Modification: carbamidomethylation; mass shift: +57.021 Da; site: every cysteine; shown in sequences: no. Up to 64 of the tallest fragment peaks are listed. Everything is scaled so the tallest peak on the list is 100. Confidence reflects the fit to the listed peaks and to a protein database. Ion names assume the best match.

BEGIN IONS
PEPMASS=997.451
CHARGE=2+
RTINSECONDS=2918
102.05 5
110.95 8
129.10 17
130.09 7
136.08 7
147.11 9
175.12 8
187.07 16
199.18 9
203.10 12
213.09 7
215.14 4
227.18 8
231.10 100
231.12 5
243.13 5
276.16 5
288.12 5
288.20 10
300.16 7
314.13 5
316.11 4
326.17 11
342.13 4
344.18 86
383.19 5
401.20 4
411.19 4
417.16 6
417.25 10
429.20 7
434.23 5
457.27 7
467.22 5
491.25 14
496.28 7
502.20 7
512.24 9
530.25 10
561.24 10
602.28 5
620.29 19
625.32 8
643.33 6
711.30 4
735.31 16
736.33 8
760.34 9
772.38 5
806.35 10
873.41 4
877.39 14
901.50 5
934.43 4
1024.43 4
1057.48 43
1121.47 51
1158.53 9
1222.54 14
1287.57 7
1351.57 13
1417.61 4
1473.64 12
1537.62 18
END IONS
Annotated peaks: 102.05 (immonium E) | 129.10 (y1-H2O) | 130.09 (y1-NH3) | 147.11 (y1) | 187.07 (internal GE) | 199.18 (internal LL-CO) | 203.10 (a2) | 213.09 (b2-H2O) | 215.14 (internal EL-CO) | 227.18 (internal LL) | 231.10 (b2) | 243.13 (internal EL) | 276.16 (y2) | 288.12 (internal SAE) | 300.16 (internal LGE) | 316.11 (internal GEE) | 326.17 (b3-H2O) | 344.18 (b3) | 417.16 (internal GEET) | 429.20 (internal LGEE) | 434.23 (y4) | 457.27 (b4) | 491.25 (y5) | 496.28 (b5-H2O) | 561.24 (y11 2+) | 602.28 (y6-H2O) | 620.29 (y6) | 625.32 (b6-H2O) | 643.33 (b6) | 735.31 (y7) | 772.38 (b7) | 806.35 (y8) | 873.41 (b8) | 877.39 (y9) | 1024.43 (y10) | 1057.48 (y11-CH4SO) | 1121.47 (y11) | 1158.53 (y12-CH4SO) | 1222.54 (y12) | 1287.57 (y13-CH4SO) | 1351.57 (y13) | 1473.64 (y15-CH4SO) | 1537.62 (y15)
Match: TELLGEETPM(+15.99)AADEGSAEK
Confidence: 99%
Close rivals: none in contention
Molecular formula: C81H132N20O36S; Calculated mass: 1992.8834 Da; Share of listed intensity explained: 82%; Measured neutral mass: 1992.887 Da

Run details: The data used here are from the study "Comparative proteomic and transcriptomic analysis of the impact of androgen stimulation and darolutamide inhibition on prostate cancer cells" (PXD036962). Organism of origin: Homo sapiens. The sample: strain: VCaP; material: prostate cancer cell line. Cleavage enzyme: trypsin. Fragment spectra were generated by HCD and measured on Q Exactive Plus.